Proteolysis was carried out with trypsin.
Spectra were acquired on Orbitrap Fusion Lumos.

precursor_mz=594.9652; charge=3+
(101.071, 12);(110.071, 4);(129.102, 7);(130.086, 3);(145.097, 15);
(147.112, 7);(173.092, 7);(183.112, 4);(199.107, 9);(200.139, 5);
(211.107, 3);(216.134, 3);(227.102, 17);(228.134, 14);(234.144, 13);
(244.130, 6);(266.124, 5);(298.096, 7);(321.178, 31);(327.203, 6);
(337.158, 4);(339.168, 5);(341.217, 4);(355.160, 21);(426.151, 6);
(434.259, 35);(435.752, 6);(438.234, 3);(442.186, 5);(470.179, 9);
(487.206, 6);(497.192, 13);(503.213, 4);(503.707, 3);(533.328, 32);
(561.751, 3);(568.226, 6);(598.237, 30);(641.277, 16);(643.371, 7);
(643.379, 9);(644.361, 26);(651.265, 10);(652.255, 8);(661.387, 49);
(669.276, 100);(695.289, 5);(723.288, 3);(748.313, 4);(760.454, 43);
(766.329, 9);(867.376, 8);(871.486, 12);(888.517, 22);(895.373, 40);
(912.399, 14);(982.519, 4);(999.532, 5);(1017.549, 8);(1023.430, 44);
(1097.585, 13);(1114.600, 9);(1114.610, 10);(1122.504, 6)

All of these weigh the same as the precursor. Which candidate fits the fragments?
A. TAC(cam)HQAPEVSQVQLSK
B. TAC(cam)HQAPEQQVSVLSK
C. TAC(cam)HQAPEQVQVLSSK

C. Ion types: b and y; matched: 11 for A, 14 for B and 19 for C.

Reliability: high, 99%
Peaks accounted for: 101.071 -> imm. Q, 110.071 -> imm. H, 129.102 -> y1-H2O, 130.086 -> y1-NH3, 145.097 -> a2, 147.112 -> y1, 173.092 -> b2, 199.107 -> int PE-CO, 200.139 -> int QV-CO, 216.134 -> y2-H2O, 227.102 -> int PE, 228.134 -> int QV, 234.144 -> y2, 266.124 -> int HQ, 298.096 -> int C(cam)H, 321.178 -> y3, 327.203 -> int VQV, 337.158 -> int HQA, 341.217 -> int QVL, 355.160 -> int PEQ, 426.151 -> int C(cam)HQ, 434.259 -> y4, 435.752 -> y8-H2O++, 442.186 -> a4, 470.179 -> b4, 497.192 -> int AC(cam)HQ, 503.213 -> b9-H2O++, 503.707 -> b9-NH3++, 533.328 -> y5, 561.751 -> b10++, 598.237 -> b5, 641.277 -> a6, 643.379 -> y6-H2O, 644.361 -> y6-NH3, 651.265 -> b6-H2O, 652.255 -> b6-NH3, 661.387 -> y6, 669.276 -> b6, 748.313 -> b7-H2O, 760.454 -> y7, 766.329 -> b7, 867.376 -> a8, 871.486 -> y8-NH3, 888.517 -> y8, 895.373 -> b8, 999.532 -> y9-H2O, 1017.549 -> y9, 1023.430 -> b9, 1097.585 -> y10-NH3, 1114.610 -> y10, 1122.504 -> b10